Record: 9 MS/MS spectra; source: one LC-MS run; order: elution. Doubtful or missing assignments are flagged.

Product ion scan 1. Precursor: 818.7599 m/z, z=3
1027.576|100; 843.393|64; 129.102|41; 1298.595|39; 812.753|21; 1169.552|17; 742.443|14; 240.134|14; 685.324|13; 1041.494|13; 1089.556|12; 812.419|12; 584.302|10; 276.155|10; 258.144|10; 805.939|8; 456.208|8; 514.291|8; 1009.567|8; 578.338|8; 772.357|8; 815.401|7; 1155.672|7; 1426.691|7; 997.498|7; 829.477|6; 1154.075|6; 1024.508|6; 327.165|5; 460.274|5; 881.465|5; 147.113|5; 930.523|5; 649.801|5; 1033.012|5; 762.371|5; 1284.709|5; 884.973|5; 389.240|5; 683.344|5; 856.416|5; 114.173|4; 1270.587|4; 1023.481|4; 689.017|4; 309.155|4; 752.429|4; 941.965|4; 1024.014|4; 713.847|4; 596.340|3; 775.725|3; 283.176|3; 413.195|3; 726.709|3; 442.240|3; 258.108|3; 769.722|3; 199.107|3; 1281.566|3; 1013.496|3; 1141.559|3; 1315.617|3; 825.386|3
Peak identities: 147.113 is y_1 | 276.155 is y_2 | 389.240 is y_3 | 460.274 is y_4 | 742.443 is y_7 | 829.477 is y_8 | 930.523 is y_9 | 1027.576 is y_10 | 514.291 is y_10^2 | 1155.672 is y_11 | 578.338 is y_11^2 | 1284.709 is y_12 | 805.939 is y_15^2 | 884.973 is y_17^2 | 442.240 is b_4 | 685.324 is b_6 | 772.357 is b_7 | 843.393 is b_8 | 1041.494 is b_10 | 1169.552 is b_11 | 1298.595 is b_12 | 649.801 is b_12^2 | 1426.691 is b_13 | 713.847 is b_13^2 | 762.371 is b_14^2 | 856.416 is b_16^2 | 997.498 is b_19^2 | 1033.012 is b_20^2 | 1089.556 is b_21^2 | 1154.075 is b_22^2 | 129.102 is y_1-18 | 258.144 is y_2-18 | 1009.567 is y_10-18 | 825.386 is b_8-18 | 413.195 is b_8-18^2 | 1023.481 is b_10-18 | 1281.566 is b_12-17 | 1024.014 is b_20-18^2 | 1024.508 is b_20-17^2 | 815.401 is a_8 | 1013.496 is a_10 | 1141.559 is a_11 | 812.419 is prec-18^3 | 812.753 is prec-17^3 | 199.107 is int PT | 258.108 is int EQ | 283.176 is int PGK | 309.155 is int PTQ-18 | 327.165 is int PTQ | 456.208 is int PTQE | 584.302 is int PTQEK | 596.340 is int PGKAIE
Candidate sequences:
1) RVGEQDSAPTQEKPTSPGKAIEK with an M+1 precursor (prob. 0.99)
Molecular formula: C103H173N31O38
Calculated mass: 2452.2558 Da
Explained intensity: 91%
Protein: Sorbin and SH3 domain-containing protein 1 (SORBS1, Q9BX66)
Order not fixed by the main ion series: R1-E4, Q5-D6, P9-T10, P17-K19

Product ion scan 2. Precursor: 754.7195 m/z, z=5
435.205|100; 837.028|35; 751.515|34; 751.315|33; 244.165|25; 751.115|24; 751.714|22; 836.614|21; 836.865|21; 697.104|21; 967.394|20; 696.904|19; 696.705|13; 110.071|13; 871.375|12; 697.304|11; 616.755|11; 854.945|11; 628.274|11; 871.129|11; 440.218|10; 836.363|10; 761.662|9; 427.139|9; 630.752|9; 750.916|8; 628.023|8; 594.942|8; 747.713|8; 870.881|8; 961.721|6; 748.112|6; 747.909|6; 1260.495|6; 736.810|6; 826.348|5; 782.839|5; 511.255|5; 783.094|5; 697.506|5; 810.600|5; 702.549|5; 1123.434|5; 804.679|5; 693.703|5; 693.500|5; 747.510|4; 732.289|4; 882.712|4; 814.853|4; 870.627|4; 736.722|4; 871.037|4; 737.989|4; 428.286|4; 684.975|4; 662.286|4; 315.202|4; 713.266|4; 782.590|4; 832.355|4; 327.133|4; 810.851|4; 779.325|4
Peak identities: 435.205 is y_7^2 | 594.942 is y_15^3 | 737.989 is y_19^3 | 761.662 is y_20^3 | 804.679 is y_21^3 | 837.028 is y_22^3 | 882.712 is y_23^3 | 696.705 is y_30^5 | 427.139 is b_3 | 713.266 is b_6 | 826.348 is b_7 | 1123.434 is b_9 | 1260.495 is b_10 | 630.752 is b_10^2 | 779.325 is b_13^2 | 967.394 is b_25^3 | 750.916 is prec-18^5 | 751.115 is prec-17^5 | 110.071 is Imm-H | 696.904 is y_30^5 isotope | 697.104 is y_30^5 2nd isotope | 697.304 is y_30^5 3rd isotope | 751.315 is prec-17^5 isotope | 751.515 is prec-17^5 2nd isotope | 751.714 is prec-17^5 3rd isotope
Candidate sequences:
1) C[Carbamidomethyl]EHSQALHC[Carbamidomethyl]HPEAC[Carbamidomethyl]GPDATC[Carbamidomethyl]VNRPDGRGYTC[Carbamidomethyl]R with an M+1 precursor (prob. 0.85)
Molecular formula: C149H230N54O52S5
Calculated mass: 3767.5617 Da
Explained intensity: 60%
Protein: Basement membrane-specific heparan sulfate proteoglycan core protein (HSPG2, P98160)
Order not fixed by the main ion series: C1-E2, S4-A6, H8-C9, C14-D17, A18-D25, G26-R32

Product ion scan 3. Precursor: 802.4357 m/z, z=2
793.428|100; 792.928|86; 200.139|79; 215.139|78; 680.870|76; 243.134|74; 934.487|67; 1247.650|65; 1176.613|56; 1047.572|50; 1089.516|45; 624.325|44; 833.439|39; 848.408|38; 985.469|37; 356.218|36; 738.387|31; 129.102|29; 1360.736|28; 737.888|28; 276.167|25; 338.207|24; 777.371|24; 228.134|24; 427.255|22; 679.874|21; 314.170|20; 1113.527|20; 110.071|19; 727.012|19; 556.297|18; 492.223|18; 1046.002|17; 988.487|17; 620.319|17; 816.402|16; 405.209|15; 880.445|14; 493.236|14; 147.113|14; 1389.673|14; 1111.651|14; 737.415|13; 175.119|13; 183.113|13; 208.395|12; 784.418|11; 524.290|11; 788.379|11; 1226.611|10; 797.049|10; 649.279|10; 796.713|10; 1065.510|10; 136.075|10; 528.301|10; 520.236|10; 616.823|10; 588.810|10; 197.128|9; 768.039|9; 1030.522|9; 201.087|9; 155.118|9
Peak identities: 147.113 is y_1 | 492.223 is y_5 | 620.319 is y_6 | 833.439 is y_8 | 934.487 is y_9 | 1047.572 is y_10 | 524.290 is y_10^2 | 1176.613 is y_11 | 588.810 is y_11^2 | 1247.650 is y_12 | 624.325 is y_12^2 | 1360.736 is y_13 | 680.870 is y_13^2 | 737.415 is y_14^2 | 243.134 is b_2 | 356.218 is b_3 | 427.255 is b_4 | 556.297 is b_5 | 1111.651 is b_10 | 129.102 is y_1-18 | 200.139 is y_2-18 | 338.207 is b_3-18 | 215.139 is a_2 | 528.301 is a_5 | 792.928 is prec-18^2 | 793.428 is prec-17^2 | 201.087 is int AE | 314.170 is int LAE
Candidate sequences:
1) EILAELTGRKGGC[Carbamidomethyl]AK with an M+1 precursor (prob. 0.99)
Molecular formula: C67H119N21O22S
Calculated mass: 1601.8559 Da
Explained intensity: 64%
Protein: Pyruvate dehydrogenase E1 component subunit alpha, somatic form, mitochondrial (PDHA1, P08559)
Order not fixed by the main ion series: G8-R9, G11-A14

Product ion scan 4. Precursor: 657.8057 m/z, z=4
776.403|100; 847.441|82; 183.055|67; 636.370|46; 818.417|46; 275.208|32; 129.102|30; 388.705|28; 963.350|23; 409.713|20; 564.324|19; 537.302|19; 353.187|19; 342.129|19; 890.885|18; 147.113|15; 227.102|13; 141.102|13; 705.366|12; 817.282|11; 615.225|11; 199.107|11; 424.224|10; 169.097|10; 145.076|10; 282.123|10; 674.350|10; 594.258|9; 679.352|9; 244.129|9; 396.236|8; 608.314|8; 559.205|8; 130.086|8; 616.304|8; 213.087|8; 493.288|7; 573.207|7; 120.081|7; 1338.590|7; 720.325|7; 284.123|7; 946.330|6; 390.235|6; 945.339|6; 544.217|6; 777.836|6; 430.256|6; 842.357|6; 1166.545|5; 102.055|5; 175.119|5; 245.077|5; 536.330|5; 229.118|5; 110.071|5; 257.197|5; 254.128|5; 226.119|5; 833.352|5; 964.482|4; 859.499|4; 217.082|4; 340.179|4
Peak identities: 147.113 is y_1 | 674.350 is b_6 | 1338.590 is b_11 | 720.325 is b_12^2 | 129.102 is y_1-18 | 130.086 is y_1-17 | 102.055 is Imm-E
Candidate sequences:
1) STQKTQTDC[Carbamidomethyl]KC[Carbamidomethyl]TADSETPSPISGK with an M+1 precursor (prob. 0.50)
2) MASTTTC[Carbamidomethyl]TRFTDEYQLFEELGK (prob. 0.10)

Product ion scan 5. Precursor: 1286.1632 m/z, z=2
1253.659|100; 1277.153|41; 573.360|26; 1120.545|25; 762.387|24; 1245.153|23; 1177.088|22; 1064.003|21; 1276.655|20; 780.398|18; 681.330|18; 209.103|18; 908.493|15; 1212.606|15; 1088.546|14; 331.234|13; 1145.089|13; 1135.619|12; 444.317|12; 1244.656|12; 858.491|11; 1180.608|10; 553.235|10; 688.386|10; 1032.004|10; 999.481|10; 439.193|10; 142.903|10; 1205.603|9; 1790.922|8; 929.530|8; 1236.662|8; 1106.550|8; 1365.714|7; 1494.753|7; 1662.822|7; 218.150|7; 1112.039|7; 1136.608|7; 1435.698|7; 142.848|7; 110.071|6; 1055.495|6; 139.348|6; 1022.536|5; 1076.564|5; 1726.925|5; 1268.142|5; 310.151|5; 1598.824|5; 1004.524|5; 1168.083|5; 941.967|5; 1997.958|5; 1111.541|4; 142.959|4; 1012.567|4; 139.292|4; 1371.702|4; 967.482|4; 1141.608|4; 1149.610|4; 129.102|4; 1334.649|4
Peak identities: 218.150 is y_2 | 331.234 is y_3 | 444.317 is y_4 | 573.360 is y_5 | 688.386 is y_6 | 858.491 is y_8 | 929.530 is y_9 | 1076.564 is y_10 | 1205.603 is y_11 | 1334.649 is y_12 | 1435.698 is y_13 | 1662.822 is y_15 | 1790.922 is y_16 | 209.103 is b_2 | 310.151 is b_3 | 439.193 is b_4 | 553.235 is b_5 | 681.330 is b_6 | 780.398 is b_7 | 908.493 is b_8 | 1022.536 is b_9 | 1135.619 is b_10 | 1236.662 is b_11 | 1365.714 is b_12 | 1494.753 is b_13 | 941.967 is b_17^2 | 1997.958 is b_18 | 999.481 is b_18^2 | 1064.003 is b_19^2 | 1120.545 is b_20^2 | 1177.088 is b_21^2 | 1212.606 is b_22^2 | 129.102 is y_1-18 | 1012.567 is y_10-64 | 1141.608 is y_11-64 | 1371.702 is y_13-64 | 1598.824 is y_15-64 | 1726.925 is y_16-64 | 762.387 is b_7-18 | 1004.524 is b_9-18 | 1055.495 is b_19-17^2 | 1111.541 is b_20-18^2 | 1112.039 is b_20-17^2 | 1168.083 is b_21-18^2 | 1253.659 is prec-64^2 | 1276.655 is prec-18^2 | 1277.153 is prec-17^2 | 110.071 is Imm-H
Candidate sequences:
1) HATENKVKNLTEEM[Oxidation]AGLDEIIAK with an M+1 precursor (prob. 0.99)
Molecular formula: C109H184N30O39S
Calculated mass: 2569.3058 Da
Explained intensity: 81%
Order not fixed by the main ion series: H1-A2, G16-L17

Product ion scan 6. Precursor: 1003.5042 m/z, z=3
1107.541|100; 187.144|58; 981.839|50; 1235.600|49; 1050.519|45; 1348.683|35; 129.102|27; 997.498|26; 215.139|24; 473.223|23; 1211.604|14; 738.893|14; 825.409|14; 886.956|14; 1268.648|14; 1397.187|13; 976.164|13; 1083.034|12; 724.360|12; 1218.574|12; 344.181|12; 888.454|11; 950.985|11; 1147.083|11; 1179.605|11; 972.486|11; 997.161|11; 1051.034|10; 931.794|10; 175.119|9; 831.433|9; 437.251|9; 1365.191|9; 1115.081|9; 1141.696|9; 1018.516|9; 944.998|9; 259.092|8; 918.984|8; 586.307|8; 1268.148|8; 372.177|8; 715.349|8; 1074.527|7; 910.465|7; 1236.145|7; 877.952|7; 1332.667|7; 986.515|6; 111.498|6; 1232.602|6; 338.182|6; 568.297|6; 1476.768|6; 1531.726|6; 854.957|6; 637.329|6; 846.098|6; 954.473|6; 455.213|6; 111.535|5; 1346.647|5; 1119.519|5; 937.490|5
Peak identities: 175.119 is y_1 | 338.182 is y_2 | 437.251 is y_3 | 637.329 is y_5 | 724.360 is y_6 | 825.409 is y_7 | 1050.519 is y_9 | 1107.541 is y_10 | 1235.600 is y_11 | 1348.683 is y_12 | 1476.768 is y_13 | 738.893 is y_13^2 | 831.433 is y_15^2 | 888.454 is y_16^2 | 944.998 is y_17^2 | 1018.516 is y_18^2 | 1083.034 is y_19^2 | 1147.083 is y_20^2 | 1211.604 is y_21^2 | 1268.148 is y_22^2 | 1332.667 is y_23^2 | 1397.187 is y_24^2 | 931.794 is y_24^3 | 215.139 is b_2 | 344.181 is b_3 | 473.223 is b_4 | 586.307 is b_5 | 715.349 is b_6 | 972.486 is b_8 | 1119.519 is b_9 | 1232.602 is b_10 | 1346.647 is b_11 | 1531.726 is b_13 | 886.956 is b_15^2 | 950.985 is b_16^2 | 1218.574 is y_11-17 | 986.515 is y_18-64^2 | 1051.034 is y_19-64^2 | 1074.527 is y_19-17^2 | 1115.081 is y_20-64^2 | 1179.605 is y_21-64^2 | 1236.145 is y_22-64^2 | 1365.191 is y_24-64^2 | 455.213 is b_4-18 | 568.297 is b_5-18 | 954.473 is b_8-18 | 877.952 is b_15-18^2 | 187.144 is a_2 | 981.839 is prec-64^3 | 997.161 is prec-18^3 | 997.498 is prec-17^3 | 259.092 is int EE | 372.177 is int IEE | 1268.648 is y_22^2 isotope
Candidate sequences:
1) TIEELEKEM[Oxidation]LNGQKLQGPQTSAEVYR with an M+1 precursor (prob. 0.99)
Molecular formula: C128H211N35O46S
Calculated mass: 3006.4968 Da
Explained intensity: 90%
Protein: Glycerol-3-phosphate dehydrogenase 1-like protein (GPD1L, Q8N335)
Order not fixed by the main ion series: T1-I2, G12-Q13, P18-Q19, A22-E23

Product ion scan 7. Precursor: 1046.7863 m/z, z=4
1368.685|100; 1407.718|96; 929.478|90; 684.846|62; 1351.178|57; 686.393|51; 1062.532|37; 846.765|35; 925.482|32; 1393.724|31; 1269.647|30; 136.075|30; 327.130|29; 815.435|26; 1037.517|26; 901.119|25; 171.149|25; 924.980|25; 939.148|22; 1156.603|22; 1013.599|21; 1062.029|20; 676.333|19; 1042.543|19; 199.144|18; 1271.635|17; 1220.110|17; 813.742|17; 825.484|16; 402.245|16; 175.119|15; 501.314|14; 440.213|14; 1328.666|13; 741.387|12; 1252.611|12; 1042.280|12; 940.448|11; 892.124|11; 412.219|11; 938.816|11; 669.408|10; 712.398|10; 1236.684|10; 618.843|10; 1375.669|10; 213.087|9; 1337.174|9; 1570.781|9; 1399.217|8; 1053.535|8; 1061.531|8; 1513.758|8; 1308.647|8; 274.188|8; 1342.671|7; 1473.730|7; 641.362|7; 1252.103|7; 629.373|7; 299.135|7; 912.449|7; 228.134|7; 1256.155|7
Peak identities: 175.119 is y_1 | 274.188 is y_2 | 402.245 is y_3 | 501.314 is y_4 | 629.373 is y_5 | 686.393 is y_6 | 815.435 is y_7 | 929.478 is y_8 | 1156.603 is y_10 | 1271.635 is y_11 | 1368.685 is y_12 | 684.846 is y_12^2 | 741.387 is y_13^2 | 1375.669 is y_23^2 | 1473.730 is y_25^2 | 1328.666 is y_35^3 | 199.144 is b_2 | 669.408 is b_6 | 1236.684 is b_12 | 618.843 is b_12^2 | 1220.110 is b_22^2 | 813.742 is b_22^3 | 1269.647 is b_23^2 | 846.765 is b_23^3 | 1351.178 is b_24^2 | 901.119 is b_24^3 | 1407.718 is b_25^2 | 938.816 is b_25^3 | 1513.758 is b_27^2 | 1570.781 is b_28^2 | 912.449 is y_8-17 | 676.333 is y_12-17^2 | 1342.671 is b_24-17^2 | 1399.217 is b_25-17^2 | 171.149 is a_2 | 213.087 is int PD | 228.134 is int LN | 327.130 is int PDN | 440.213 is int LPDN | 136.075 is Imm-Y | 939.148 is b_25^3 isotope
Candidate sequences:
1) VVLNSRPGKNGNPVAENFRMEEVYLPDNINEGQVQVR with an M+2 precursor (prob. 0.99)
Molecular formula: C180H289N55O58S
Calculated mass: 4181.1076 Da
Explained intensity: 74%
Protein: Prostaglandin reductase 2 (PTGR2, Q8N8N7)
Order not fixed by the main ion series: L3-R6, P7-N12, P13-V14, A15-E22

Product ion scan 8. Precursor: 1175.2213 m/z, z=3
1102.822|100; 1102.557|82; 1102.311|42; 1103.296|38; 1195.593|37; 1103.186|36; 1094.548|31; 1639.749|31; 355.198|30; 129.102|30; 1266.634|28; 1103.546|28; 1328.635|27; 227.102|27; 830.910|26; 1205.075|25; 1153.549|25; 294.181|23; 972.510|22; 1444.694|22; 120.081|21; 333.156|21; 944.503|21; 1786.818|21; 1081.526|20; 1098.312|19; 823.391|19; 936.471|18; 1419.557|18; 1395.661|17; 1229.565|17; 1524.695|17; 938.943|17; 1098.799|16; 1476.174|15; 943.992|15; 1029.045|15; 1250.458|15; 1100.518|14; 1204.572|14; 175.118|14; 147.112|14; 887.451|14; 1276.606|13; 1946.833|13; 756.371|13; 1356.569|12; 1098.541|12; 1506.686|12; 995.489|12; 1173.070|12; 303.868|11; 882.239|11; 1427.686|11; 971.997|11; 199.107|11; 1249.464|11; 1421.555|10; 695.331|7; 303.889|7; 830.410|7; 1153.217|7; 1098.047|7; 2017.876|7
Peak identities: 147.112 is y_1 | 294.181 is y_2 | 1249.464 is y_10 | 1419.557 is y_12 | 830.410 is b_14^2 | 129.102 is y_1-18 | 120.081 is Imm-F | 830.910 is b_14^2 isotope | 1250.458 is y_10 isotope
Candidate sequences:
1) TDPEKGEIEDYRLLTDILGIEDYNGDM[Oxidation]DFK with an M+3 precursor (prob. 0.55)

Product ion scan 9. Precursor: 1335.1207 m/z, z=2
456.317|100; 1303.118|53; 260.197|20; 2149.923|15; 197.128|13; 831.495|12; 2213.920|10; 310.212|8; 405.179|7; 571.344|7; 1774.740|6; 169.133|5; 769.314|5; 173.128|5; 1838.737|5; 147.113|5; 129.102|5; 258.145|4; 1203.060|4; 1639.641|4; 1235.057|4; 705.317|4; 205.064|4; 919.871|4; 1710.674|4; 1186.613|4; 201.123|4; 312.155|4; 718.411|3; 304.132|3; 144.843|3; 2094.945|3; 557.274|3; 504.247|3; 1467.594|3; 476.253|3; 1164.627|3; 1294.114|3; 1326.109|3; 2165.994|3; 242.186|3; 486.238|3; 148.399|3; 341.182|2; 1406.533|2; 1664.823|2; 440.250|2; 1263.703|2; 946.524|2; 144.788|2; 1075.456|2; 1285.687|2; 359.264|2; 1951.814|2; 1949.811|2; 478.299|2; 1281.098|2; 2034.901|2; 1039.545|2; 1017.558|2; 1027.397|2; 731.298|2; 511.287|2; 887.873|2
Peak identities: 147.113 is y_1 | 260.197 is y_2 | 359.264 is y_3 | 456.317 is y_4 | 571.344 is y_5 | 718.411 is y_6 | 831.495 is y_7 | 946.524 is y_8 | 1017.558 is y_9 | 1164.627 is y_10 | 1263.703 is y_11 | 2094.945 is y_18 | 2165.994 is y_19 | 1235.057 is y_22^2 | 201.123 is b_2 | 258.145 is b_3 | 405.179 is b_4 | 504.247 is b_5 | 769.314 is b_8 | 1027.397 is b_10 | 1406.533 is b_13 | 1838.737 is b_17 | 1951.814 is b_18 | 2213.920 is b_20 | 129.102 is y_1-18 | 242.186 is y_2-18 | 1203.060 is y_22-64^2 | 341.182 is b_4-64 | 440.250 is b_5-64 | 486.238 is b_5-18 | 511.287 is b_6-64 | 557.274 is b_6-18 | 705.317 is b_8-64 | 1774.740 is b_17-64 | 2034.901 is b_19-64 | 2149.923 is b_20-64 | 173.128 is a_2 | 476.253 is a_5 | 1303.118 is prec-64^2 | 1326.109 is prec-18^2 | 169.133 is int PV-28 | 197.128 is int PV | 205.064 is int GM[Oxidation] | 304.132 is int VGM[Oxidation] | 310.212 is int PVI | 312.155 is int DPV
Candidate sequences:
1) TVGM[Oxidation]VAGDEESYEVFADLFDPVIK with a sodium ion in place of a proton (+21.982 Da) (unlocalised) (prob. 0.90)
Protein: Creatine kinase S-type, mitochondrial (CKMT2, P17540)

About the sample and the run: In terms of species, the sample is from Homo sapiens. Recorded for this sample: material: right atrium biopsy; clinical group: mitral valve regurgitation; fraction: 2. The enzyme used for digestion was trypsin. How were the spectra acquired? On Q Exactive, using HCD.